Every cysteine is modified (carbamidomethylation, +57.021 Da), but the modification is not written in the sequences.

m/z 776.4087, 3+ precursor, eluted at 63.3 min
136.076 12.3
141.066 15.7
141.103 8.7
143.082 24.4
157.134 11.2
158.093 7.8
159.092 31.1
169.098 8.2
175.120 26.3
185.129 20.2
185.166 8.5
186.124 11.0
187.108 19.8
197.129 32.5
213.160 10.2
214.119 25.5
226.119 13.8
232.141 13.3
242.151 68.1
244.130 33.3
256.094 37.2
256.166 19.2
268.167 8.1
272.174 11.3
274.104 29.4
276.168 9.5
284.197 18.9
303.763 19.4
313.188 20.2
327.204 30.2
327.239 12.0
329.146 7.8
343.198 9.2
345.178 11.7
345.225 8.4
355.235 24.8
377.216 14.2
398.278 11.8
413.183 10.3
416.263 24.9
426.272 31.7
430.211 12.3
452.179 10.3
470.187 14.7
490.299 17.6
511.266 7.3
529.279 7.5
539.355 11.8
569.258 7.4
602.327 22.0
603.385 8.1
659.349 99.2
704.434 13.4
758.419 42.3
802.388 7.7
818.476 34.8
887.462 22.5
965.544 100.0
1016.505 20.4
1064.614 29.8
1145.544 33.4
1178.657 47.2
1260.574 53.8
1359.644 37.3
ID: AAVLALWDKVN(+0.98)EEEVGGEALGR [0.70] / AAVLALWDKVNEEEVGGEALGR as its M+1 isotope [0.15]
The extra dalton could be deamidation or an isotope peak.
From protein: Hemoglobin subunit beta (HBB, P02062)
Position in protein: 9-30
Observed mass: 2326.204 Da
What each peak is, assuming the first:
b2 143.082
internal-LA-CO 157.134
y1-NH3 158.093
W immonium 159.092
y1 175.120
internal-LA 185.129
internal-VL-CO 185.166
internal-VL 213.160
internal-VGG 214.119
y2 232.141
b3 242.151
internal-DK 244.130
internal-AVL 284.197
a4 327.239
internal-DKV 343.198
y3 345.225
b4 355.235
a5 398.278
y4 416.263
b5 426.272
internal-WDK 430.211
internal-WDKV 529.279
b6 539.355
y6 602.327
y7 659.349
y8 758.419
y9 887.462
y10 1016.505
y11 1145.544
y12 1260.574
y13 1359.644

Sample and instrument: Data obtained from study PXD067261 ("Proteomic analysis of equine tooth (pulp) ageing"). Sample source (organism): Equus caballus. The sample: material: dental pulp of cheek tooth; extract: guanidine hydrochloride extract. The protein sample was treated with trypsin for digestion. Note that the instrument was Q Exactive HF.